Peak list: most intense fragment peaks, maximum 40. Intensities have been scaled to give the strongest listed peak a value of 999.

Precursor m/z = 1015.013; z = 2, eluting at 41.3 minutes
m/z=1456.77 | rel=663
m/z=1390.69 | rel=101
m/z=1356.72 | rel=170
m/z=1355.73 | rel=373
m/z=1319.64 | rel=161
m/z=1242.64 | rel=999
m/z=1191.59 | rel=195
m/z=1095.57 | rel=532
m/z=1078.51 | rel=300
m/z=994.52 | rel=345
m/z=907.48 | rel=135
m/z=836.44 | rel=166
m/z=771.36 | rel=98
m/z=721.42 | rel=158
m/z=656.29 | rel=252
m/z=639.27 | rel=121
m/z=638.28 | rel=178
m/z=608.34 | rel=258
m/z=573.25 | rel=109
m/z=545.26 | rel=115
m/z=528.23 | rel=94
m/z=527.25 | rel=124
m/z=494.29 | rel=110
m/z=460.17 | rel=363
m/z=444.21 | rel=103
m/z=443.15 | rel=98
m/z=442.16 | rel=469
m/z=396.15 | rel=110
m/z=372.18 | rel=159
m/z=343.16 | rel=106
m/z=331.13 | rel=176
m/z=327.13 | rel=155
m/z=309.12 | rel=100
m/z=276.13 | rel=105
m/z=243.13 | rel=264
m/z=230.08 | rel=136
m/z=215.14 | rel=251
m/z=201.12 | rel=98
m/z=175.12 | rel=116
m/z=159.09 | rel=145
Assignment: ETNDITIFTSADINSFIK (confident)
PTMs: none; Elemental formula: C90H141N21O32; Theoretical neutral mass: 2028.0052 Da; Explained intensity: 67%; Bonds covered: 11 of 17; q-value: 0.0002; Precursor neutral mass: 2028.011 Da; Order not fixed by the main ion series: E1-D4, S15-K18
Ions assigned: {"y11": 1242.64, "y13": 1456.77, "y10": 1095.57, "b4-H2O": 442.16, "y12": 1355.73, "b4": 460.17, "y9": 994.52, "y5": 608.34, "b6-H2O": 656.29, "IT internal": 215.14, "TND internal": 331.13, "y7": 836.44, "y6": 721.42, "b3-H2O": 327.13, "ND internal": 230.08, "y8": 907.48, "y4": 494.29, "b5": 573.25, "NDI internal": 343.16, "TNDI internal": 444.21}

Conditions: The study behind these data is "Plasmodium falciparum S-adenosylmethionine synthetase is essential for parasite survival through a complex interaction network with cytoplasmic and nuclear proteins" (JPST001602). Sample conditions: organism: Plasmodium falciparum; strain: NF54; extract: streptavidin pull-down of biotinylated proteins; method: nanoLC-MS/MS Orbitrap Exploris 480 DDA positive mode. Enzyme used for proteolysis: trypsin. Method used for fragmentation: HCD.